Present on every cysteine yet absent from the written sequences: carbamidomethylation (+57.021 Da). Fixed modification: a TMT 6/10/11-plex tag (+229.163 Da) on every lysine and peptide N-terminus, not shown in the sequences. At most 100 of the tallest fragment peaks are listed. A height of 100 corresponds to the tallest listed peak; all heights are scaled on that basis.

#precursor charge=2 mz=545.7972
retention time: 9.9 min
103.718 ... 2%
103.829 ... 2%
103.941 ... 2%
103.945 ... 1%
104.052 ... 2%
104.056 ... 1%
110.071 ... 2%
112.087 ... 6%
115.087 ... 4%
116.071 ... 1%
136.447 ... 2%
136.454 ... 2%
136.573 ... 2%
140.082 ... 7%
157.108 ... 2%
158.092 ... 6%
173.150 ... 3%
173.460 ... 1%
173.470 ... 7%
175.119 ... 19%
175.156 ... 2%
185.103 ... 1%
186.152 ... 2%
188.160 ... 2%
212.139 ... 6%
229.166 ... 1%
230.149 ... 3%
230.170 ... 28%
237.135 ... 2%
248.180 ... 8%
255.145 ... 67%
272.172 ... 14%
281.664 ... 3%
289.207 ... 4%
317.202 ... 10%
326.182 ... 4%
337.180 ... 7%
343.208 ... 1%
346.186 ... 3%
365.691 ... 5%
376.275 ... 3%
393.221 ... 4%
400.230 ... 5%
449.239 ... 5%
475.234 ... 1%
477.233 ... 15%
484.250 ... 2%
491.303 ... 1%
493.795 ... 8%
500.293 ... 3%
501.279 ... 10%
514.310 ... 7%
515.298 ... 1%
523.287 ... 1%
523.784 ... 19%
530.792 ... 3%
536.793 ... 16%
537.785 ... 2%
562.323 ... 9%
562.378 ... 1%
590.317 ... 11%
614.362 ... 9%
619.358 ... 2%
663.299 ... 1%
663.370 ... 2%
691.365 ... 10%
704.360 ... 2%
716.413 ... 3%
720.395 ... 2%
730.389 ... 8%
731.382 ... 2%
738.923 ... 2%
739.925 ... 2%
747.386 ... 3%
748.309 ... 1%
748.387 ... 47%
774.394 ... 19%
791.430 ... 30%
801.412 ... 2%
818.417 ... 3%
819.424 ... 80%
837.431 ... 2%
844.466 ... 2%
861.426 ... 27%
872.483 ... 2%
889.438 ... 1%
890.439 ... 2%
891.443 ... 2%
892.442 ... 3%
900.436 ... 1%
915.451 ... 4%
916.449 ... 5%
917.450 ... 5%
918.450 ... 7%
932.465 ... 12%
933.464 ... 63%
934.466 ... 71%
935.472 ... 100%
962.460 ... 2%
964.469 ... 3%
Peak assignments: 175.119 (y1), 272.172 (y2), 343.208 (y3), 400.230 (y4), 501.279 (y5), 614.362 (y6), 774.394 (y7), 317.202 (b1), 477.233 (b2), 590.317 (b3), 691.365 (b4), 748.387 (b5), 819.424 (b6), 157.108 (y1-H2O), 158.092 (y1-NH3), 255.145 (y2-NH3), 326.182 (y3-NH3), 484.250 (y5-NH3), 801.412 (b6-H2O), 289.207 (a1), 449.239 (a2), 562.323 (a3), 663.370 (a4), 720.395 (a5), 791.430 (a6), 536.793 (precursor-H2O²⁺), 112.087 (immonium R-NH3), 230.170 (intact tag)
Proposed peptide: SCITGAPR - secure
Modified residues: only the fixed ones
Molecular formula: C42[13C]4H80N13[15N]O14S
Intensity explained: 47%
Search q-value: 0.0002
Protein: Chromosome disjunction protein 3 (CTHT_0060020, G0SEX3)
Residues: 53-60
Taxon: Chaetomium thermophilum
Observed mass: 1089.580 Da
Stretches of unproven order: none

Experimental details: The sample was sourced from Thermochaetoides thermophila. Recorded for this sample: strain: CGMCC 3.17990; material: mycelium; medium: CCM medium; time: 3 days growth; temperature: 30, 50 and 55 °C mixed in one TMT set; fraction: 15. The protein sample was treated with trypsin for digestion. Tandem mass spectra were obtained on Q Exactive Plus by means of HCD fragmentation.